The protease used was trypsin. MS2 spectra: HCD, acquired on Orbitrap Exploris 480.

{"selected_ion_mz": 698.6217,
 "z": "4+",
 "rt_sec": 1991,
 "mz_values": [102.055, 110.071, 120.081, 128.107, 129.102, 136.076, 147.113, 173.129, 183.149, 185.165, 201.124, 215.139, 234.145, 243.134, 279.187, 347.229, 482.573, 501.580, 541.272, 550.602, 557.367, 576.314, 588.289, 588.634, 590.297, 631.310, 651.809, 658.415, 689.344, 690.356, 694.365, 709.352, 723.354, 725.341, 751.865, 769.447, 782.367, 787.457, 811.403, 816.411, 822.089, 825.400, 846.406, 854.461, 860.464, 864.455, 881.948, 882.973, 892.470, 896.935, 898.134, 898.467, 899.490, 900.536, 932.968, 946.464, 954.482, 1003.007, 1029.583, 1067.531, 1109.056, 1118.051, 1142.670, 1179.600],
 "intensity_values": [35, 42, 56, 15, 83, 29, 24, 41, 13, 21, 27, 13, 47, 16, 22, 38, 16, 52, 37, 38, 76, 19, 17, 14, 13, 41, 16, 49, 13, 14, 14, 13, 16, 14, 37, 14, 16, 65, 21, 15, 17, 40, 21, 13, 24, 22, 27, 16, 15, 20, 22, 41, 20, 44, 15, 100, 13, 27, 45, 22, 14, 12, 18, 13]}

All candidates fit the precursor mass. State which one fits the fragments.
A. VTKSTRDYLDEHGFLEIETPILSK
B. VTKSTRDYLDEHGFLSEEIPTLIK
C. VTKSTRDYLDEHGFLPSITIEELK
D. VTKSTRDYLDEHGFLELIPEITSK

Pick A, VTKSTRDYLDEHGFLEIETPILSK. Counting the matched b and y ions gives 26 for A, 16 for B, 16 for C and 22 for D.

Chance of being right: 99%
Annotation: 102.06 [Imm-E]; 110.07 [Imm-H]; 120.08 [Imm-F]; 129.10 [y1-H2O]; 136.08 [Imm-Y]; 147.11 [y1]; 173.13 [a2]; 201.12 [b2]; 215.14 [internal LE-CO]; 234.15 [y2]; 243.13 [internal LE]; 279.19 [y5^2]; 347.23 [y3]; 482.57 [b12^3]; 501.58 [b13^3]; 550.60 [b14^3]; 557.37 [y5]; 631.31 [b16^3]; 658.42 [y6]; 694.37 [p-NH3^4]; 723.35 [b12^2]; 751.87 [b13^2]; 769.45 [y7-H2O]; 787.46 [y7]; 825.40 [b14^2]; 864.46 [y15^2]; 881.95 [b15^2]; 898.13 [y23^3]; 898.47 [y23^3 iso1]; 900.54 [y8]; 946.46 [b16^2]; 1003.01 [b17^2]; 1029.58 [y9]; 1067.53 [b18^2]; 1109.06 [b19-H2O^2]; 1118.05 [b19^2]; 1142.67 [y10]; 1179.60 [b10]